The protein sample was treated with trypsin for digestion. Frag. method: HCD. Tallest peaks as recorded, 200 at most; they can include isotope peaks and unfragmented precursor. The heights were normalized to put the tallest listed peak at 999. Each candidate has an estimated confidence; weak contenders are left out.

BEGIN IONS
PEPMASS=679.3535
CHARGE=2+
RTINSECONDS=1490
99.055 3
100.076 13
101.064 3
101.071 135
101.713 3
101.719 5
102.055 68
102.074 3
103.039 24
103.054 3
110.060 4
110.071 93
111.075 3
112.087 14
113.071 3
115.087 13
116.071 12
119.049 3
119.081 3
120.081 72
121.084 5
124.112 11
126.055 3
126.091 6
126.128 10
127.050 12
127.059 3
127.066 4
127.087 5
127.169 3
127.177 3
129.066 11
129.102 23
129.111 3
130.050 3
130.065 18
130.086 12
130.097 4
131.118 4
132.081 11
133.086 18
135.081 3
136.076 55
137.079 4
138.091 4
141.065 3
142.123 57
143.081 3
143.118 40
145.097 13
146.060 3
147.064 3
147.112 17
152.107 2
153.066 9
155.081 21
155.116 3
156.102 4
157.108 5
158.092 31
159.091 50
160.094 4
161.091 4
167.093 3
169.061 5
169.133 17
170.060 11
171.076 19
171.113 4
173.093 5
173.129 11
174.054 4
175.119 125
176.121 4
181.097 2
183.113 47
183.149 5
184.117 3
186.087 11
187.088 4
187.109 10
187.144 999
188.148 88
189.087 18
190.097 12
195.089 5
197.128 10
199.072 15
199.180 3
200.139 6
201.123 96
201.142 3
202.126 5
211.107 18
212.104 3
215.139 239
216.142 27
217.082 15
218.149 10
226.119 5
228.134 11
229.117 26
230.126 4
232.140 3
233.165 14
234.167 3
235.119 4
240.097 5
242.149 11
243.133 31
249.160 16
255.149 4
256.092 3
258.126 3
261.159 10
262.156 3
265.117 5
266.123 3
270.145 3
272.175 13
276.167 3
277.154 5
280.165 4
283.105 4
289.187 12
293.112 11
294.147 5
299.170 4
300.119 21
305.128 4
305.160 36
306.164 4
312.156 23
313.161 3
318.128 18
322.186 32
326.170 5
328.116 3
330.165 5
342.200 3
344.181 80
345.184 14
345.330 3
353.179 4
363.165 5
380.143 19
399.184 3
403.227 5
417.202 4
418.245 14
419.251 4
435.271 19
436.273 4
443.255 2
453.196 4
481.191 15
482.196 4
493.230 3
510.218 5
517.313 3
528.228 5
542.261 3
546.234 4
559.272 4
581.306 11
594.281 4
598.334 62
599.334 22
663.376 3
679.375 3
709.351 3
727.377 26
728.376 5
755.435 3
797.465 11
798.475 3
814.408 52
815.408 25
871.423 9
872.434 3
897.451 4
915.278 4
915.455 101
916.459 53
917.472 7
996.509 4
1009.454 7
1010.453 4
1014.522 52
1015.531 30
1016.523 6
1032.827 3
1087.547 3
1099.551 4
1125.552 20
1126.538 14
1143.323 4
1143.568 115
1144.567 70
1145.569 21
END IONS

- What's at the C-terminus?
  Arginine, written R.

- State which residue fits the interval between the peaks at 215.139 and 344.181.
  For a gap of 129.042, the match is glutamate (E), with residue mass 129.043.

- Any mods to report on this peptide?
  Nope.

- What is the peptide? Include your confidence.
    TIEVTSEYLFR, probability 99%

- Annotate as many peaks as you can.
  imm. E 102.06, imm. R-17 112.09, imm. F 120.08, imm. F+i 121.08, imm. Y 136.08, imm. Y+i 137.08, y1-18 157.11, y1-17 158.09, int(TS-28) 161.09, int(TS-18) 171.08, int(VT-28) 173.13, y1 175.12, y1+i 176.12, int(VT-18) 183.11, int(VT-18)+i 184.12, a2 187.14, a2+i 188.15, int(TS) 189.09, b2-18 197.13, int(SE-18) 199.07, int(VT) 201.12, int(VT)+i 202.13, int(EV-18) 211.11, b2 215.14, b2+i 216.14, int(SE) 217.08, int(EV) 229.12, int(LF-28) 233.17, int(LF-28)+i 234.17, int(IE) 243.13, int(YL-28) 249.16, int(LF) 261.16, int(EY-28) 265.12, int(YL) 277.15, int(EY) 293.11, int(TSE-18) 300.12, y2-17 305.16, y2-17+i 306.16, int(EVT-18) 312.16, int(EVT-18)+i 313.16, int(TSE) 318.13, y2 322.19, b3-18 326.17, int(EVT) 330.17, int(IEV) 342.20, b3 344.18, b3+i 345.18, int(SEY) 380.14, y3-17 418.25, y3-17+i 419.25, y3 435.27, y3+i 436.27, int(TSEY) 481.19, int(TSEY)+i 482.20, int(SEYL) 493.23, y4-17 581.31, y4 598.33, y4+i 599.33, y5 727.38, y5+i 728.38, y6 814.41, y6+i 815.41, y7-18 897.45, y7 915.46, y7+i 916.46, y8-18 996.51, y8 1014.52, y8+i 1015.53, y9-18 1125.55, y9-17 1126.54, y9 1143.57, y9+i 1144.57, y9+2i 1145.57

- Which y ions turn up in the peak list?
  y1, y2, y3, y4, y5, y6, y7, y8 and y9.